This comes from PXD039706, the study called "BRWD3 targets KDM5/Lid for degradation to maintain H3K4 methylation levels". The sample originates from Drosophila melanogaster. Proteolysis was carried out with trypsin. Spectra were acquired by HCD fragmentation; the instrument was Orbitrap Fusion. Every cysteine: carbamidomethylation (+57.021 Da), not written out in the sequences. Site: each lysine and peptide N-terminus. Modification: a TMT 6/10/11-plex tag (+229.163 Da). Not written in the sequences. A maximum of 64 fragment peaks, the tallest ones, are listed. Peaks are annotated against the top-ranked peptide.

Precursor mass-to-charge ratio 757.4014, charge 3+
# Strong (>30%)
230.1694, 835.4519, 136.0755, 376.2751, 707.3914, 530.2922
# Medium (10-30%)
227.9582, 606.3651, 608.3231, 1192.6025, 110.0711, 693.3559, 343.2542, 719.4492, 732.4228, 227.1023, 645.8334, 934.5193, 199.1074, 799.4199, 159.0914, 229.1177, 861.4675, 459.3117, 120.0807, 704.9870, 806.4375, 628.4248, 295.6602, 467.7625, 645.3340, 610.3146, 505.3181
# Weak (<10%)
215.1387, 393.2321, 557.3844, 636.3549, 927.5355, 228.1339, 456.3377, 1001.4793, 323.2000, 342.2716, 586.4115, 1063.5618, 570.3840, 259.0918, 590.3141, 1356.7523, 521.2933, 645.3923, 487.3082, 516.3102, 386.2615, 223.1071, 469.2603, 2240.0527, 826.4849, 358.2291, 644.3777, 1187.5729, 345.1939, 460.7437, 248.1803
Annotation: 110.0711 (imm H); 136.0755 (imm Y); 230.1694 (tag ion); 376.2751 (y1); 393.2321 (b1); 460.7437 (b5(2+)); 487.3082 (y2-H2O); 505.3181 (y2); 530.2922 (b2); 606.3651 (y3); 693.3559 (b3); 719.4492 (y4); 806.4375 (b4); 1192.6025 (b8)
Candidate sequences:
- YHYLNQGSMDILTEK (99%)
Formula: C96[13C]8H162N22[15N]2O30S
Monoisotopic mass: 2269.1818 Da
Explained intensity: 39%
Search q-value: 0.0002
Protein: Unconventional myosin ID (Myo31DF, Q23978)
Organism: Drosophila melanogaster
Precursor neutral mass: 2269.182 Da
Order taken from the database: Q6-S8, M9-I11